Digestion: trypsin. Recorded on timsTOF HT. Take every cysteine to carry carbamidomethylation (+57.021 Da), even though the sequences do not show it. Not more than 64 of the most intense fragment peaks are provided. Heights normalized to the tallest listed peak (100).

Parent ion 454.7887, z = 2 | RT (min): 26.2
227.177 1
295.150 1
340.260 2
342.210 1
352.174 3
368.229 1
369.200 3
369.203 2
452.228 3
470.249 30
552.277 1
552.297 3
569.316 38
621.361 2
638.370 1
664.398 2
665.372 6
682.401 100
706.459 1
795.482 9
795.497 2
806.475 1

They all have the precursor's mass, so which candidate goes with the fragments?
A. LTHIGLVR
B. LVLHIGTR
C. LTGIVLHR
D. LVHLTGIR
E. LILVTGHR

E, which is LILVTGHR. Matched b and y fragment ions: 1 for A, 1 for B, 1 for C, 2 for D and 7 for E.

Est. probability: 0.99
Marked peaks:
y6+	682.401
y5+	569.316
y4+	470.249
y7+	795.482
y6-NH3+	665.372
y3+	369.200
y5-NH3+	552.297
y3-NH3+	352.174
y6-H2O+	664.398
b3+	340.260
y2-NH3+	295.150
b2+	227.177